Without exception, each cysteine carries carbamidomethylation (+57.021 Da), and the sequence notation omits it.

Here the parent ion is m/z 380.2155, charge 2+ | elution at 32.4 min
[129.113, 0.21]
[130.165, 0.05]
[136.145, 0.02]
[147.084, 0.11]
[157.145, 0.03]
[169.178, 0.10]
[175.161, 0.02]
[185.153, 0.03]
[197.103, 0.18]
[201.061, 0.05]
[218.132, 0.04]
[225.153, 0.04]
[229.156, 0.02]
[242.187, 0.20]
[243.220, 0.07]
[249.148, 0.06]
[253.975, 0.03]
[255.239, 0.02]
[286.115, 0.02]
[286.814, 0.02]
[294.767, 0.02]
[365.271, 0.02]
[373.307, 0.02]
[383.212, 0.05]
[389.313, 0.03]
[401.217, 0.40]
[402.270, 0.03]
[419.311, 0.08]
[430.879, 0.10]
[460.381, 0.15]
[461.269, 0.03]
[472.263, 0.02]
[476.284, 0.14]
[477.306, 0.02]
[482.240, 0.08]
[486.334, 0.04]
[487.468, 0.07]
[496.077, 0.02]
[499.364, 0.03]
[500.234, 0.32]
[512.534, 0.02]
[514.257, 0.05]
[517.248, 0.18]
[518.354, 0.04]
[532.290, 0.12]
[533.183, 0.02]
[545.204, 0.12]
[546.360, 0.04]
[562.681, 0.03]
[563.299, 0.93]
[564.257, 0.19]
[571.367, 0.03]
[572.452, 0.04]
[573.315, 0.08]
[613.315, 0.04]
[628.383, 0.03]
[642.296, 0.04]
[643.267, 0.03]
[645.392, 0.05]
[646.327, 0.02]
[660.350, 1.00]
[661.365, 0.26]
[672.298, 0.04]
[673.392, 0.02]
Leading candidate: VPSSELK (prob. 0.80); VPSTEVK (prob. 0.15)
The fragments do not clearly separate these candidates.
Fragment assignments (best match): y5 563.30 | y6 660.35 | b5 500.23 | b6 613.32 | y2-H2O 242.19 | y6 iso1 661.37

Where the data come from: Recorded for this sample: organism: Bdellovibrio bacteriovorus; material: cells; extract: sucrose gradient top fraction (soluble cytosolic proteins); method: LTQ Orbitrap Velos, CID, 120 min stepped gradient. Proteins were digested with trypsin. MS2 fragmentation method: CID.